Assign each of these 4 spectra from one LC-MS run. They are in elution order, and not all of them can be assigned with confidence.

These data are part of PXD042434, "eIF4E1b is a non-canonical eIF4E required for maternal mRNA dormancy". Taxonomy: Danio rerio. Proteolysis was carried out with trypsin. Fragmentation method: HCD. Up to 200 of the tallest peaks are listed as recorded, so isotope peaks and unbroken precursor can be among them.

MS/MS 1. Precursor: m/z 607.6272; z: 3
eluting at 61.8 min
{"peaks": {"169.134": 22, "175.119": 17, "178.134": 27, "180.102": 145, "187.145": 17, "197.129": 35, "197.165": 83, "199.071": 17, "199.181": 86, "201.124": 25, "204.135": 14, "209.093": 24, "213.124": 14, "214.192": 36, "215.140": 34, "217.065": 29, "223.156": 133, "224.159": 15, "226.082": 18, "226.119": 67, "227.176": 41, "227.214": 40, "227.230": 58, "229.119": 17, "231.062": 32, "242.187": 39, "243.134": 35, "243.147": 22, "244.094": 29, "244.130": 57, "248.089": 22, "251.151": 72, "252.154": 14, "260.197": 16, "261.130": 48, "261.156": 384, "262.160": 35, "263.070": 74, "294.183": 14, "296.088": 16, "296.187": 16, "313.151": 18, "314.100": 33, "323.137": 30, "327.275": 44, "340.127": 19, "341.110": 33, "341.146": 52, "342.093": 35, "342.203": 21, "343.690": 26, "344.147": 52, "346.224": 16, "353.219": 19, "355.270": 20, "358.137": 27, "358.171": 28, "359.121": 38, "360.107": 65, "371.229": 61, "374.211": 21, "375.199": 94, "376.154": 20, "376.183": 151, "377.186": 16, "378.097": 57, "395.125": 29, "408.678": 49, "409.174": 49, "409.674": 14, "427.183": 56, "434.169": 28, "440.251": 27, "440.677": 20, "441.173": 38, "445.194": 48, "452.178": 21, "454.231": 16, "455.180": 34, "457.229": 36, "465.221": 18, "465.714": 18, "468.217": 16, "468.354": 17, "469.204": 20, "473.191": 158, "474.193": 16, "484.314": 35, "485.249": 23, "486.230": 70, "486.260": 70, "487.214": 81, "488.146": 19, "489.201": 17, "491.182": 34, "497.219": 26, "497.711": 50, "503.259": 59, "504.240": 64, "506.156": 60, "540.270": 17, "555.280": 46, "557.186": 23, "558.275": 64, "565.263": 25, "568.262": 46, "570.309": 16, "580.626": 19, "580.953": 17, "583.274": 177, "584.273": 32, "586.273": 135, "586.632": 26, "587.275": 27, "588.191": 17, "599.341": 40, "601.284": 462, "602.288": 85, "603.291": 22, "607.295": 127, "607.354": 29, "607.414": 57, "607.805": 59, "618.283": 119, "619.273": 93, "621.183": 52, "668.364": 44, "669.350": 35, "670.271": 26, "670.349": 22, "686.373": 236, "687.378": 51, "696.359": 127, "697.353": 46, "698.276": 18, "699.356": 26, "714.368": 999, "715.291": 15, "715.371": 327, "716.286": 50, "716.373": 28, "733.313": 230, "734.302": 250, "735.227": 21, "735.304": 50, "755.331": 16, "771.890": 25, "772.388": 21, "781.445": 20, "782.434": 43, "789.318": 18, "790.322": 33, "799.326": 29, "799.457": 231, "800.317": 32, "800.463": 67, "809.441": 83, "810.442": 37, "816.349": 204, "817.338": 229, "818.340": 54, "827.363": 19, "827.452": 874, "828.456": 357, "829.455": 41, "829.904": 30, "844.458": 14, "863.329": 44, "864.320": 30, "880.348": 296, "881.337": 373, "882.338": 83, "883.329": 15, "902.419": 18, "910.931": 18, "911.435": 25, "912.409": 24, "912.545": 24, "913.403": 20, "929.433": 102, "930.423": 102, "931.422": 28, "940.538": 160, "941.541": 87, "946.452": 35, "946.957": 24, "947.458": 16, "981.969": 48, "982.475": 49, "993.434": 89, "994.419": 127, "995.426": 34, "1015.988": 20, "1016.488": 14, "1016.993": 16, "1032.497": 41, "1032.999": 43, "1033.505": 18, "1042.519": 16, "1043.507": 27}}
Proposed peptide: KLEDDILIM[+15.9949]DDQN[+0.9840]NK
Certainty: 90%
Other contenders: KLEDDILIM[+15.9949]DDQ[+0.9840]NNK [10%]
Intensity explained: 64%; Neutral mass: 1819.860 Da
Explained peaks (best match): 199.181: internal-IL-CO, 201.124: internal-DI-CO, 214.192: a2, 215.140: internal-LE-CO, 227.176: internal-IL, 229.119: internal-DI, 231.062: internal-DD, 242.187: b2, 243.134: internal-LE, 243.147: y2-H2O, 244.094: internal-DQ, 244.130: y2-NH3, 261.130: internal-IM[+15.9949], 261.156: y2, 262.160: y2+i, 263.070: internal-M[+15.9949]D, 342.093: internal-EDD-H2O, 342.203: internal-DIL, 344.147: internal-DDI, 353.219: b3-H2O, 358.137: internal-QN[+0.9840]N, 358.171: y3-H2O, 359.121: internal-DDQ, 360.107: internal-EDD, 371.229: b3, 374.211: internal-LIM[+15.9949], 376.154: internal-IM[+15.9949]D, 376.183: y3, 377.186: y3+i, 378.097: internal-M[+15.9949]DD, 409.174: y7-CH4SO^2, 409.674: y7-CH4SO^2+i, 441.173: y7^2, 457.229: internal-DDIL, 465.714: y8-CH4SO^2, 473.191: internal-LEDD, 474.193: internal-LEDD+i, 486.230: y4-H2O, 486.260: b4, 487.214: y4-NH3, 489.201: y8-NH3^2, 491.182: internal-IM[+15.9949]DD, 497.711: y8^2, 504.240: y4, 506.156: internal-M[+15.9949]DDQ, 583.274: b5-H2O, 584.273: b5-H2O+i, 601.284: b5, 602.288: b5+i, 603.291: b5+2i, 619.273: y5, 686.373: a6, 687.378: a6+i, 696.359: b6-H2O, 714.368: b6, 715.371: b6+i, 716.286: y6-H2O, 716.373: b6+2i, 734.302: y6, 735.304: y6+i, 799.457: a7, 800.463: a7+i, 809.441: b7-H2O, 810.442: b7-H2O+i, 817.338: y7-CH4SO, 818.340: y7-CH4SO+i, 827.452: b7, 828.456: b7+i, 829.455: b7+2i, 863.329: y7-H2O, 881.337: y7, 882.338: y7+i, 910.931: prec^2, 911.435: prec^2+i, 912.545: a8, 930.423: y8-CH4SO, 931.422: y8-CH4SO+i, 940.538: b8, 941.541: b8+i, 994.419: y8, 995.426: y8+i, 1043.507: y9-CH4SO

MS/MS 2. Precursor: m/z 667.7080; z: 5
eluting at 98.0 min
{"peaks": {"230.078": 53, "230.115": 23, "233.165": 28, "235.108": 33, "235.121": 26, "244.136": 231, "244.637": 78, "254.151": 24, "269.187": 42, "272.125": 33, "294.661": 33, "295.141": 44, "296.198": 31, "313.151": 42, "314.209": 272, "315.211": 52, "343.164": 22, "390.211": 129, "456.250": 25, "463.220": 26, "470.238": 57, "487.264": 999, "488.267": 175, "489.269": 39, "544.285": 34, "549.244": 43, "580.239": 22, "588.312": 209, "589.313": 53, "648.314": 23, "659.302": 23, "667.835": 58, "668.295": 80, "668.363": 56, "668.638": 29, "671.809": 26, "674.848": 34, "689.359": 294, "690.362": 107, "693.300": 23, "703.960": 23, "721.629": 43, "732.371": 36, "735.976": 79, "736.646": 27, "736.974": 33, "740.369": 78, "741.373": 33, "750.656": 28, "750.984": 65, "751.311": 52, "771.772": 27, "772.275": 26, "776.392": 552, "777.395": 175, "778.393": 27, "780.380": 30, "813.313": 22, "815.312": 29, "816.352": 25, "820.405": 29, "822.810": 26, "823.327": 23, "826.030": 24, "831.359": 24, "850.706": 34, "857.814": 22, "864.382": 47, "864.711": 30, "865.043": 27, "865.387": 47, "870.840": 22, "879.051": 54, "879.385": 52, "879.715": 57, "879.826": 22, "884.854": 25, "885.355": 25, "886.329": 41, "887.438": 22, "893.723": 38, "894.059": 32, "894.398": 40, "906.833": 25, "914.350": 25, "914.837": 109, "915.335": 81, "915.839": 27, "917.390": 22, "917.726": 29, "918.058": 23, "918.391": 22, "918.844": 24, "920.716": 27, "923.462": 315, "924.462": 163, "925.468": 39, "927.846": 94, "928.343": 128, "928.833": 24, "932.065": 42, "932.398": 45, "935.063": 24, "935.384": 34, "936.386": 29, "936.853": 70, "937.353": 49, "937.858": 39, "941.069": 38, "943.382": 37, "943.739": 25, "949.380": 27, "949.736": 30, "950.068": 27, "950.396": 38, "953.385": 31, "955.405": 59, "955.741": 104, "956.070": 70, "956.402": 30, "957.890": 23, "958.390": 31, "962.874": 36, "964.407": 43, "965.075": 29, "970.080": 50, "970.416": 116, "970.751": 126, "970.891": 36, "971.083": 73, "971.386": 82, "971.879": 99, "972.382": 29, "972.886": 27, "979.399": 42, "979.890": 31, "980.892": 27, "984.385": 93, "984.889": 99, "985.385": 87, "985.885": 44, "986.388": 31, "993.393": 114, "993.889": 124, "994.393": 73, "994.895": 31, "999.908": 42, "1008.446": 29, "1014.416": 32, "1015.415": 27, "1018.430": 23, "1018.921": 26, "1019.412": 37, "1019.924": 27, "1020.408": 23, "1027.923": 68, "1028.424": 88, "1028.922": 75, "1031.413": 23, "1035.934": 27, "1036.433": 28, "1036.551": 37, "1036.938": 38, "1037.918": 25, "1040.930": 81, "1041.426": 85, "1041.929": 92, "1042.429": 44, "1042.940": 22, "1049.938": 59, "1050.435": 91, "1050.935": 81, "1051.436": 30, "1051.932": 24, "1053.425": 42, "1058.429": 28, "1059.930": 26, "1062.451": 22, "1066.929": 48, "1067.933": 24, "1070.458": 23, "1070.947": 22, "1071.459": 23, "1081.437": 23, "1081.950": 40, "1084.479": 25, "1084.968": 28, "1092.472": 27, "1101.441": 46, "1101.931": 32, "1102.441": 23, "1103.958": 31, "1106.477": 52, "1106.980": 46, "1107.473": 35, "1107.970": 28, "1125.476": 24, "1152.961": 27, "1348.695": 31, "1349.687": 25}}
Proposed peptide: no confident match
Neutral mass: 3333.504 Da

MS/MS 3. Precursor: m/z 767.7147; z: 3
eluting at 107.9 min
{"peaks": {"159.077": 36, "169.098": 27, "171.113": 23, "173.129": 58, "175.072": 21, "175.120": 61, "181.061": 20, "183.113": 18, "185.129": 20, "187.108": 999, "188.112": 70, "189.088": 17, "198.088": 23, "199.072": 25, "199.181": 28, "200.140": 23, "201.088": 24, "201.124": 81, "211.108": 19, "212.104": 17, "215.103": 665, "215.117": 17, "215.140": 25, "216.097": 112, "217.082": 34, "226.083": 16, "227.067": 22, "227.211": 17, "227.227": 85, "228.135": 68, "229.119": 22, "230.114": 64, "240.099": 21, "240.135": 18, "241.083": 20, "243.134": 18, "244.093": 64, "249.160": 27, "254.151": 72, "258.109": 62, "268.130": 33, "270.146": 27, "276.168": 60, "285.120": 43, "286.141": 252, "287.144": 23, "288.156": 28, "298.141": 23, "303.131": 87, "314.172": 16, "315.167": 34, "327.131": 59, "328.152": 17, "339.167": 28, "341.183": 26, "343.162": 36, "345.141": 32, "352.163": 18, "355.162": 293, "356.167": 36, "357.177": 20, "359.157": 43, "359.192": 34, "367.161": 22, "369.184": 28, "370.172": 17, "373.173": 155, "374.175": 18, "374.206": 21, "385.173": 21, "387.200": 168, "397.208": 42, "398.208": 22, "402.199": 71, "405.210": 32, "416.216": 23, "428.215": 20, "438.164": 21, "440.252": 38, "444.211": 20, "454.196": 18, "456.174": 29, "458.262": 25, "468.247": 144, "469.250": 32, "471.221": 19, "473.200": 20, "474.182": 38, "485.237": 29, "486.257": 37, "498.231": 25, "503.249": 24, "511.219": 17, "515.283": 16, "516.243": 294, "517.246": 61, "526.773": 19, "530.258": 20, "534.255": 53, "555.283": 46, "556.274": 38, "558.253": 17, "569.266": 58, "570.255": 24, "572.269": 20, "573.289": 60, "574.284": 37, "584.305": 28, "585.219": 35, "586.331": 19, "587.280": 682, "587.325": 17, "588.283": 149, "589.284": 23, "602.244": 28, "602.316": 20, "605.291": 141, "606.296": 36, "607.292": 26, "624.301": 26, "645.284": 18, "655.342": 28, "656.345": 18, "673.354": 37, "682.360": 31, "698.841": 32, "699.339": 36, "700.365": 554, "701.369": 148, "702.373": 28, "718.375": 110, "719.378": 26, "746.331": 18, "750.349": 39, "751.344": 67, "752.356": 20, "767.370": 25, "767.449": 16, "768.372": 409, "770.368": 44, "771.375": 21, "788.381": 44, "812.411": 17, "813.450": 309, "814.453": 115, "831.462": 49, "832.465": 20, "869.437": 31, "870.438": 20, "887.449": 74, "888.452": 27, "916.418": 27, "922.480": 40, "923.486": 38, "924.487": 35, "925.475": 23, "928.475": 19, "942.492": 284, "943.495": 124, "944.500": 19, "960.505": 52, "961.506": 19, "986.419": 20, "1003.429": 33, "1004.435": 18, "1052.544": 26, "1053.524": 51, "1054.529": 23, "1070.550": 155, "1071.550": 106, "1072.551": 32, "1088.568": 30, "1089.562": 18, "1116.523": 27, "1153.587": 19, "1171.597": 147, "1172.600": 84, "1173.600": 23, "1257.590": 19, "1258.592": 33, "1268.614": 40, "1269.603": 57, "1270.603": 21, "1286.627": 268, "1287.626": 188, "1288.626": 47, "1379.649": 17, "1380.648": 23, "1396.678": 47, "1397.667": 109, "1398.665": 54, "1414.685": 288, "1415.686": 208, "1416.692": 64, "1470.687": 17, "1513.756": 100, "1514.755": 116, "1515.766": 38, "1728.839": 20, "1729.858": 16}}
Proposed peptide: none found
Neutral mass: 2300.122 Da

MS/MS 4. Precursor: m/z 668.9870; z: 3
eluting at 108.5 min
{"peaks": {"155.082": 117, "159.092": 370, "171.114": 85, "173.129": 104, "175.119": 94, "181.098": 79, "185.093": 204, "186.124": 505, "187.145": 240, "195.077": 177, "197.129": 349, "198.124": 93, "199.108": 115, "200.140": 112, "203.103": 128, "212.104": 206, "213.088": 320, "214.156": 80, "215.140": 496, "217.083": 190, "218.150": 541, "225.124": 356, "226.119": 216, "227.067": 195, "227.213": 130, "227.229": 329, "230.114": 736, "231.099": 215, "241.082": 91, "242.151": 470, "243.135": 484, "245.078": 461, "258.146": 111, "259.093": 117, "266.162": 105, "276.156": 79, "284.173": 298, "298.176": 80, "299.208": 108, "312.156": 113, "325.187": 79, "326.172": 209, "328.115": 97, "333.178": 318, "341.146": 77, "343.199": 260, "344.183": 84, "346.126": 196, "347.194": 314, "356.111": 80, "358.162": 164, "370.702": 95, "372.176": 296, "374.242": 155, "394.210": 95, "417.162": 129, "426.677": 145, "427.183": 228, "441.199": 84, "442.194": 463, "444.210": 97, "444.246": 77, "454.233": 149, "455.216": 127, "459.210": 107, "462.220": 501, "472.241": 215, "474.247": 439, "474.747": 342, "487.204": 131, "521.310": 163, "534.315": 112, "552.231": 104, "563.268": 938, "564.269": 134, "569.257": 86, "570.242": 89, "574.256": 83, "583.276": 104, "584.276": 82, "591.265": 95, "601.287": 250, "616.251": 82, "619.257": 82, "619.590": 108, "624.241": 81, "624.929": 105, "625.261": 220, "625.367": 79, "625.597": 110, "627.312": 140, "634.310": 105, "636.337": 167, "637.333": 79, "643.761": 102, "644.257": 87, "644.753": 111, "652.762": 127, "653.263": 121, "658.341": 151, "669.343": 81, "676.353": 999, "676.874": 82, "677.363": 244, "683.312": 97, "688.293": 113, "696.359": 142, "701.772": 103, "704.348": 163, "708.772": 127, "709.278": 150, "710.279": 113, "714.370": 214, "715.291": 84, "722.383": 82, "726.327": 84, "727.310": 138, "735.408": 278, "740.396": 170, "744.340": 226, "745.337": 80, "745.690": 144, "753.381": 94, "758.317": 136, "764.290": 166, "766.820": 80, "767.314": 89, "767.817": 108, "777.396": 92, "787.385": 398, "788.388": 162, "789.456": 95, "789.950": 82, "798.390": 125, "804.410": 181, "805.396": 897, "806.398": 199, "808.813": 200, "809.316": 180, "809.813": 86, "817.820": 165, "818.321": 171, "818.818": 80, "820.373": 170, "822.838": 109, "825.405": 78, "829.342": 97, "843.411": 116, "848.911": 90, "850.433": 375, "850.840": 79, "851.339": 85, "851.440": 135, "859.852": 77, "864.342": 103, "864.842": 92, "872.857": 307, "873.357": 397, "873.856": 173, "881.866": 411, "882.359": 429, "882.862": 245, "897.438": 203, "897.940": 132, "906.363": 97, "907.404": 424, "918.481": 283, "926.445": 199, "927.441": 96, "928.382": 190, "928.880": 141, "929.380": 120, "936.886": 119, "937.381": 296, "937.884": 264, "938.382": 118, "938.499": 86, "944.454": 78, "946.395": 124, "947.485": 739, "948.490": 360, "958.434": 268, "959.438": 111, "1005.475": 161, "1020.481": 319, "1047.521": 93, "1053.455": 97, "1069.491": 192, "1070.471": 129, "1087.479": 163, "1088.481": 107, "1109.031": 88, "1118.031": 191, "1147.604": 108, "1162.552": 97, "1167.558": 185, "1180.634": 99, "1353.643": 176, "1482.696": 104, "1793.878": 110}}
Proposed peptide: TQLEELEDELQ[+0.9840]LTEDAK
Certainty: 98%
Other contenders: none close
Intensity explained: 30%; Neutral mass: 2003.939 Da
Explained peaks: 200.140: y2-H2O, 212.104: b2-H2O, 213.088: b2-NH3, 218.150: y2, 230.114: b2, 325.187: b3-H2O, 326.172: b3-NH3, 328.115: internal-TED-H2O, 333.178: y3, 343.199: b3, 344.183: internal-Q[+0.9840]LT, 346.126: internal-TED, 358.162: internal-LED, 372.176: internal-LEE, 417.162: internal-TEDA, 444.210: y4-H2O, 444.246: a4, 454.233: b4-H2O, 455.216: b4-NH3, 459.210: internal-LTED, 462.220: y4, 472.241: b4, 487.204: internal-ELED, 563.268: y5, 564.269: y5+i, 583.276: b5-H2O, 584.276: b5-H2O+i, 601.287: b5, 658.341: y6-H2O, 676.353: y6, 677.363: y6+i, 696.359: b6-H2O, 714.370: b6, 787.385: y7-H2O, 788.388: y7-H2O+i, 805.396: y7, 806.398: y7+i, 825.405: b7-H2O, 843.411: b7, 918.481: y8, 958.434: b8, 959.438: b8+i, 1047.521: y9, 1087.479: b9, 1088.481: b9+i, 1162.552: y10